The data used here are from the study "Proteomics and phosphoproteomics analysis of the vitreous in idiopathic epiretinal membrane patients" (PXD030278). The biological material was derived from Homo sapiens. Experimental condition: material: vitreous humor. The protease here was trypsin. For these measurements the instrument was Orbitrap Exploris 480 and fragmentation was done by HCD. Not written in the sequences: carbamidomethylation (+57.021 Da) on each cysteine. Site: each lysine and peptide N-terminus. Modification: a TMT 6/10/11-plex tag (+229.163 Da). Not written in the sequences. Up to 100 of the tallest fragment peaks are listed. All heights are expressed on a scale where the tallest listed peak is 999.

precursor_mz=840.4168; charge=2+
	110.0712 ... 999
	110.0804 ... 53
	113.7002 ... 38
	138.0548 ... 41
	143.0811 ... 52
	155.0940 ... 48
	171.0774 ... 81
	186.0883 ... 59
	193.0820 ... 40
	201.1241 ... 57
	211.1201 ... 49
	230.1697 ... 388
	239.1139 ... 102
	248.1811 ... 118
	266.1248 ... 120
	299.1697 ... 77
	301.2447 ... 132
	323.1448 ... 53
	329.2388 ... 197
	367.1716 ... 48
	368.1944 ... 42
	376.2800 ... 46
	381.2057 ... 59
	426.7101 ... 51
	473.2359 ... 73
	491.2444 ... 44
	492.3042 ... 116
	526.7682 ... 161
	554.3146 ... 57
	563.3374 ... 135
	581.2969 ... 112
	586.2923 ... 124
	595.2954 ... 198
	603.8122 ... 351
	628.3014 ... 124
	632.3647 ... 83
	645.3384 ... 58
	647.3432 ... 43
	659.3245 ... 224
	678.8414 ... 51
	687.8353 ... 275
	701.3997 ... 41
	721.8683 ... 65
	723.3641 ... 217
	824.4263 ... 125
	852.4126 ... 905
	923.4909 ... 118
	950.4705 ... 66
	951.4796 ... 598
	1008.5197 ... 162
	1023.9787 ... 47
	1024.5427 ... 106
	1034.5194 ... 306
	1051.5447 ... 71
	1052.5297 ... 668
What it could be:
  VYACEVTHQGLSS: almost certain
Formula: C69[13C]4H115N18[15N]O24S; Share of listed intensity explained: 74%; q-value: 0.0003; Precursor neutral mass: 1678.819 Da; Termini: one end was not made by the enzyme
What each peak is: 110.0712 imm(H) | 186.0883 int QG | 193.0820 y2 | 201.1241 int VT | 211.1201 int TH-CO | 230.1697 tag ion | 239.1139 int TH | 266.1248 int HQ | 299.1697 int QGL | 301.2447 a1 | 323.1448 int HQG | 329.2388 b1 | 367.1716 int THQ | 473.2359 y5-H2O | 491.2444 y5 | 492.3042 b2 | 563.3374 b3 | 586.2923 b8-H2O^2 | 595.2954 b8^2 | 628.3014 y6 | 659.3245 b9^2 | 678.8414 b10-H2O^2 | 687.8353 b10^2 | 723.3641 b4 | 852.4126 b5 | 951.4796 b6 | 1034.5194 b7-H2O | 1052.5297 b7